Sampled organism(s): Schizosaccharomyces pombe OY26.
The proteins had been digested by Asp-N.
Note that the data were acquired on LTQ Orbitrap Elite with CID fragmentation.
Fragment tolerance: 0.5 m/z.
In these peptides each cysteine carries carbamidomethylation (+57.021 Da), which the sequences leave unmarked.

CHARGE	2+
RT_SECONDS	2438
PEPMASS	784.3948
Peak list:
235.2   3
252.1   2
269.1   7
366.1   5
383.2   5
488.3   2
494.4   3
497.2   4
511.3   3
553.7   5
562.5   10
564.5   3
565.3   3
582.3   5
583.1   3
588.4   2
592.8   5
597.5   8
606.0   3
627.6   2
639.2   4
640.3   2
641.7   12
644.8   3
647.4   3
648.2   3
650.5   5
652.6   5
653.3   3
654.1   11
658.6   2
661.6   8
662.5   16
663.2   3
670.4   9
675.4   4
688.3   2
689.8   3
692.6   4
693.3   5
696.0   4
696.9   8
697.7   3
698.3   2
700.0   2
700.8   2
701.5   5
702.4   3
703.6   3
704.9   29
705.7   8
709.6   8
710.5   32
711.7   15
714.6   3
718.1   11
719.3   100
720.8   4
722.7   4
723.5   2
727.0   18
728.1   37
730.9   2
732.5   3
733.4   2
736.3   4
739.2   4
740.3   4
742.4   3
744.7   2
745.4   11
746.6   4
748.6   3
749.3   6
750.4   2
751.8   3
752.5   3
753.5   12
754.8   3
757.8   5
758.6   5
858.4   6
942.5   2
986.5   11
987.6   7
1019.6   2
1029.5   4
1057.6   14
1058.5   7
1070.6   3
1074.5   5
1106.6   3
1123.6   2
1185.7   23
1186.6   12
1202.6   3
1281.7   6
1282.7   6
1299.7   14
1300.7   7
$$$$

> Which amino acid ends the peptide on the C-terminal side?
Leucine or isoleucine (L/I)

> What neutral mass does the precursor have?
The neutral mass is 1566.775 Da, from (m/z − 1.00728) × 2.

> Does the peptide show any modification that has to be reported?
No modification to report.

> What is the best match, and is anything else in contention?
  DEAESGRIQAKNHL [confident, 98%]

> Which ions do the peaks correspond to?
ion	m/z
y3	383.2
y6	710.5
y10	1123.6
y10²⁺	562.5
y12²⁺	662.5
y13²⁺	727.0
b7	745.4
b8	858.4
b9	986.5
b10	1057.6
b11	1185.7
b12	1299.7
b13²⁺	719.3
y9-NH3	1019.6
y10-NH3	1106.6
y13-H2O²⁺	718.1
b12-H2O	1281.7
b12-NH3	1282.7
y6 M+1	711.7
b9 M+1	987.6
b10 M+1	1058.5
b11 M+1	1186.6
b12 M+1	1300.7

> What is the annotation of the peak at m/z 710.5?
m/z 710.5 is y6: the last 6 residues (QAKNHL), charge 1+.

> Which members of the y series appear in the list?
y3, y6, y10, y12 and y13.

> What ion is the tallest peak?
The identity of the m/z 719.3 peak is b13²⁺: the first 13 residues (DEAESGRIQAKNH), charge 2+.